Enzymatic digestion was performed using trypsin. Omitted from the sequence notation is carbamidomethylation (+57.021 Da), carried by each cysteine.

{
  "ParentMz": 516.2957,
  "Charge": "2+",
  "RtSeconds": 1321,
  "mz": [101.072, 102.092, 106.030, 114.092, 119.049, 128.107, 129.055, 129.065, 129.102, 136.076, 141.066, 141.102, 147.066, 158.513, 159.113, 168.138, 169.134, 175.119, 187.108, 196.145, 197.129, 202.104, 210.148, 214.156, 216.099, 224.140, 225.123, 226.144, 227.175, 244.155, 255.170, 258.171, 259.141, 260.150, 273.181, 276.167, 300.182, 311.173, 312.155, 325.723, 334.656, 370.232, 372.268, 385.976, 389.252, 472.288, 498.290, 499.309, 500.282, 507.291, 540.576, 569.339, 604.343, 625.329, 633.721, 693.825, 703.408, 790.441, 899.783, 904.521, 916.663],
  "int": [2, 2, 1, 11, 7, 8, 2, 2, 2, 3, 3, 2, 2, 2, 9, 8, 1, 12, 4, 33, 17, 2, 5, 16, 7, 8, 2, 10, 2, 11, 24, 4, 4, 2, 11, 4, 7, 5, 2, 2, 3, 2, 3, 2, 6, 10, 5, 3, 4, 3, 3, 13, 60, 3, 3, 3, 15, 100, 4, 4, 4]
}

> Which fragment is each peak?
ion	m/z
y1	175.12
y2	276.17
y3	389.25
y5	604.34
y6	703.41
y7	790.44
y2-NH3	259.14
y4-NH3	500.28
b2-H2O	224.14
b2-NH3	225.12
b3-H2O	311.17
b3-NH3	312.16
b6-H2O	625.33
a1	101.07
a2	214.16
precursor-H2O^2	507.29
internal SV-CO	159.11
internal SV	187.11
internal SQ	216.10

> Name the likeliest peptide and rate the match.
#1 QLSVSQITR - secure, 99%